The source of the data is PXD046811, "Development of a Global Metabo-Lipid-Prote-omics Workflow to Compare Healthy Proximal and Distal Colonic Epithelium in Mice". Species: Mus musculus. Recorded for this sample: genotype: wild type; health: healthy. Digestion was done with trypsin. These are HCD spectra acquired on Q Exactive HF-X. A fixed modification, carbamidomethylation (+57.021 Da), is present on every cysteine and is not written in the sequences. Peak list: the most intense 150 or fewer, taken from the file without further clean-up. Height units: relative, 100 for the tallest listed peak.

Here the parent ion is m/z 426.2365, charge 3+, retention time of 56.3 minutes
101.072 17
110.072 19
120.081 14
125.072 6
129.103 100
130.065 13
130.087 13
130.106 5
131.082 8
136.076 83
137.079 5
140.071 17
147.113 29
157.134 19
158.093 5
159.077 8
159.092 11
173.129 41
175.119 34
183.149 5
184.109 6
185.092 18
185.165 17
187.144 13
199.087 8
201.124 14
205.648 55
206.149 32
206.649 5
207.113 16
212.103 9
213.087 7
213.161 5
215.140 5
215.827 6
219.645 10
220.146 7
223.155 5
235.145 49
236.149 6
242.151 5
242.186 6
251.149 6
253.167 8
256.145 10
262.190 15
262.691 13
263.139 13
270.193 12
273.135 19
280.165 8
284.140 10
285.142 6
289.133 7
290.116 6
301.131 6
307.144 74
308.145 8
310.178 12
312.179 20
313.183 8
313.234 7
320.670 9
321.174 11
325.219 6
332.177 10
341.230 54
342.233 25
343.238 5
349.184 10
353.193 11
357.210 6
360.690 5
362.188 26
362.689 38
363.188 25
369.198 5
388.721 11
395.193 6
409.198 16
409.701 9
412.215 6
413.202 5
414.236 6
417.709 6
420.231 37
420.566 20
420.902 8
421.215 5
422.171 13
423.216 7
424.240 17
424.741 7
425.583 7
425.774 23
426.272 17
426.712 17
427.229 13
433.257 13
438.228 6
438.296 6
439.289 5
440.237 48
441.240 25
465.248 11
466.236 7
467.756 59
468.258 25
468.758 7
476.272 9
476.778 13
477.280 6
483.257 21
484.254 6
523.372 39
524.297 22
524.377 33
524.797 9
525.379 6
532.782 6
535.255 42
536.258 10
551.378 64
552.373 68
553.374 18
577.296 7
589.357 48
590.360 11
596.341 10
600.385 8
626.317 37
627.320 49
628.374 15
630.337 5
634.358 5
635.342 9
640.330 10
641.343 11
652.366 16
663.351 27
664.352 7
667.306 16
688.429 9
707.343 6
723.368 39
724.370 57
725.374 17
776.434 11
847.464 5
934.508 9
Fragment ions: 147.113: y1; 307.144: y2; 422.171: y3; 535.255: y4; 663.351: y5; 332.177: y5^2; 776.434: y6; 388.721: y6^2; 847.464: y7; 424.240: y7^2; 934.508: y8; 467.756: y8^2; 524.297: y9^2; 129.103: y1-H2O; 130.087: y1-NH3; 289.133: y2-H2O; 290.116: y2-NH3; 212.103: b2-H2O; 213.087: b2-NH3; 412.215: b4-H2O; 413.202: b4-NH3; 483.257: b5-H2O; 596.341: b6-H2O; 476.778: b9-H2O^2; 101.072: a1; 420.231: prec-H2O^3; 130.106: y1-H2O M+1; 308.145: y2 M+1; 420.566: prec-H2O^3 M+1; 420.902: prec-H2O^3 M+2; 424.741: y7^2 M+1; 468.258: y8^2 M+1; 468.758: y8^2 M+2; 477.280: b9-H2O^2 M+1; 524.797: y9^2 M+1; 536.258: y4 M+1; 664.352: y5 M+1
Candidate sequences:
- QTLSALKLDCK [99%]
Molecular formula: C54H97N15O18S; Calculated mass: 1275.6857 Da; Matched intensity: 27%; Protein match: N-acylneuraminate cytidylyltransferase (Cmas, Q99KK2); Location: 330-340; Taxon: Mus musculus; Measured neutral mass: 1275.688 Da; Order not fixed by the main ion series: Q1-T2
Probably mixed in: LRAPLPWQHR/3 at m/z 425.25, with 175.119: y1; 270.193: b2; 312.179: y2; 341.230: b3; 440.237: y3; 626.317: y4; 723.368: y5